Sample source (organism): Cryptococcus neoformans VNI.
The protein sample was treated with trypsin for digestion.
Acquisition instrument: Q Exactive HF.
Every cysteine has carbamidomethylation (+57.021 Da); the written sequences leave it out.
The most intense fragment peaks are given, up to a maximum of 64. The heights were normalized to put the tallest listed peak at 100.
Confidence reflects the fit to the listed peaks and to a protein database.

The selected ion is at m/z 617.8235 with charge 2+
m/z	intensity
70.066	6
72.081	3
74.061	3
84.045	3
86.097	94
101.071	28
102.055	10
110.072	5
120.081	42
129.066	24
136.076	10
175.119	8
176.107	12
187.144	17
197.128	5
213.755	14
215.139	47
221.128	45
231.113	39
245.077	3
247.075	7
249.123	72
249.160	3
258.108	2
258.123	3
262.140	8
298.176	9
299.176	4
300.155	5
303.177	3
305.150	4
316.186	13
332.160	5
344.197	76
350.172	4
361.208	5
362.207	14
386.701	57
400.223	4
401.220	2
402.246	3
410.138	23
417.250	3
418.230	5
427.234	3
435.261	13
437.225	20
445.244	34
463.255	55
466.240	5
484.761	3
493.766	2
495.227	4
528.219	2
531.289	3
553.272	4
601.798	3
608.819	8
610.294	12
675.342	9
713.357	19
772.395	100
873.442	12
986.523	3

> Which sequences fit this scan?
FTITPGSEQVR 0.99

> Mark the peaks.
y7 = 772.395; immonium L/I = 86.097; b3-H2O = 344.197; b2 = 249.123; y7++ = 386.701; b4 = 463.255; internal TI = 215.139; a2 = 221.128; immonium F = 120.081; b2-H2O = 231.113; b4-H2O = 445.244; immonium Q = 101.071; y8++ = 437.225; internal TI-CO = 187.144; b3 = 362.207; a4 = 435.261; internal TIT = 316.186; y8 = 873.442; immonium E = 102.055; internal TIT-H2O = 298.176; y6 = 675.342; p-H2O++ = 608.819; y1 = 175.119; immonium P = 70.066; internal TI-H2O = 197.128; y9-H2O++ = 484.761; immonium V = 72.081; y4 = 531.289; y3 = 402.246; immonium E-H2O = 84.045; y9 = 986.523; immonium T = 74.061; y9++ = 493.766
Looks chimeric with: GAEDFQHPSTGLGSYAGR (3+, m/z 617.29): b2 = 129.066; b3 = 258.108; y3 = 303.177; y4 = 466.240; y5 = 553.272; y6 = 610.294